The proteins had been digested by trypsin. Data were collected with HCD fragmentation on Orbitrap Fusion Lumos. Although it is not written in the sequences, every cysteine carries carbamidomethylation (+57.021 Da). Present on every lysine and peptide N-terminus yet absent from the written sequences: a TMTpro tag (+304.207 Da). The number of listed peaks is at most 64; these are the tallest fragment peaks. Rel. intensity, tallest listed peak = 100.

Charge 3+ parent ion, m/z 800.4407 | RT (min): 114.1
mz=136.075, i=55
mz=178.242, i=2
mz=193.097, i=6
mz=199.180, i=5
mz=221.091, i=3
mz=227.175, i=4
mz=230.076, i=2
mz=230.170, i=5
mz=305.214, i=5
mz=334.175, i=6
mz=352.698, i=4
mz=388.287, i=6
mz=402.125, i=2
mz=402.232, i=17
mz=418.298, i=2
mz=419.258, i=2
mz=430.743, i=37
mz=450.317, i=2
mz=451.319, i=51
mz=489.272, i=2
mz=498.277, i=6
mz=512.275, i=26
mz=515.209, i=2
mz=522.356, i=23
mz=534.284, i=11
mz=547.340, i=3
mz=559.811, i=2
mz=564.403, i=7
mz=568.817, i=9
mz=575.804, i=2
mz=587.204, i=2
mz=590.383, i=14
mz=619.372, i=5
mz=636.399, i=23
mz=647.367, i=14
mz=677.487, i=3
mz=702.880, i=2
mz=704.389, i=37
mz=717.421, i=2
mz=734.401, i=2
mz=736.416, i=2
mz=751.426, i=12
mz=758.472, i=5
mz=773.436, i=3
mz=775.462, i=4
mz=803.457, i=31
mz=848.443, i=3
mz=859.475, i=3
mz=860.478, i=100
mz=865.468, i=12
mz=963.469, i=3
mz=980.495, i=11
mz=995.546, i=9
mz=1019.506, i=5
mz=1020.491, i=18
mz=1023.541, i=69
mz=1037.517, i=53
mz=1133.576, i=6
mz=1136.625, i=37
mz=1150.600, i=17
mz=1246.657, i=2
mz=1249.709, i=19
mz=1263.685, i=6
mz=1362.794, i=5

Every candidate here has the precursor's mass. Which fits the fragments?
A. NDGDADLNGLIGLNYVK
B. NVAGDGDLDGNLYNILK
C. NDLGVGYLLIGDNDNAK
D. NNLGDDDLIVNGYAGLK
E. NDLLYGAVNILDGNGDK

Option C. For the b and y ions, the match counts are 3 for A, 4 for B, 20 for C, 3 for D and 4 for E.

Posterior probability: 0.99
Identified fragments: 451.319 y1 +K, 522.356 y2 +A, 636.399 y3 +N, 751.426 y4 +D, 865.468 y5 +N, 980.495 y6 +D, 1037.517 y7 +G, 1150.600 y8 +I, 575.804 y8^2, 1263.685 y9 +L, 419.258 b1 +N, 534.284 b2 +D, 647.367 b3 +L, 704.389 b4 +G, 803.457 b5 +V, 860.478 b6 +G, 1023.541 b7 +Y, 1136.625 b8 +L, 1249.709 b9 +L, 1362.794 b10 +I, 734.401 y4-17, 848.443 y5-17, 963.469 y6-17, 1019.506 y7-18, 1020.491 y7-17, 1133.576 y8-17, 1246.657 y9-17, 619.372 a3, 775.462 a5, 995.546 a7, 193.097 internal GY-28, 199.180 internal LL-28, 221.091 internal GY, 227.175 internal LL, 230.076 internal DN, 334.175 internal GYL, 402.125 internal GDND, 136.075 imm Y, 305.214 tag ion